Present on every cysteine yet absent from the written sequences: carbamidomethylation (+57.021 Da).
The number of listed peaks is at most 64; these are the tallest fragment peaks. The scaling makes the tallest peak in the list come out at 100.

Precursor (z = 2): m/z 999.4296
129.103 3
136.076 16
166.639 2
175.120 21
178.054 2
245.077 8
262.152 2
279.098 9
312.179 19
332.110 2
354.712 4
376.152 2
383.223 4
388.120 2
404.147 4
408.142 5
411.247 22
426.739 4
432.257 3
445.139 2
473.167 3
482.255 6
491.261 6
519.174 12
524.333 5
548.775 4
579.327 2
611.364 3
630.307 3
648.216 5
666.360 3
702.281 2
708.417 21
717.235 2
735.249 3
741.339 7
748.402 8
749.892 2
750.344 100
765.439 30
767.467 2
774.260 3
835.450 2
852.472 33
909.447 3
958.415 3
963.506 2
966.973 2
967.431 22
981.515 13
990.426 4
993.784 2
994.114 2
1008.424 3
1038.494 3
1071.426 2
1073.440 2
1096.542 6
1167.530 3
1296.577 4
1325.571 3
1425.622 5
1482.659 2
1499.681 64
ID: (-17.03)-QEM(+15.99)GKEEEENESFGLSR - probable, 90%
Mass error: +6.3 ppm
Protein match: Nexilin (Nexn, Q7TPW1)
Location: 344-360
Neutral mass: 1996.845 Da
Residues whose order the peaks leave open: Q1-M3, N10-E11, G14-L15
Ions assigned:
- 175.120: y1
- 262.152: y2
- 388.120: b3
- 432.257: y4
- 445.139: b4
- 579.327: y5
- 666.360: y6
- 702.281: b6
- 909.447: y8
- 967.431: p-CH4SO²⁺
- 990.426: p-H2O²⁺
- 1038.494: y9
- 1167.530: y10
- 1296.577: y11
- 1425.622: y12

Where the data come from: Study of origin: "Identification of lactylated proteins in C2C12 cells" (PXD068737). The sample comes from Mus musculus. Conditions of this sample: strain: C2C12; material: cells; treatment: lactate; dose: 50 mM; extract: anti-lactyl-lysine immunoprecipitation. Proteins were subjected to digestion with trypsin. MS/MS on Orbitrap Exploris 480, fragmentation by HCD.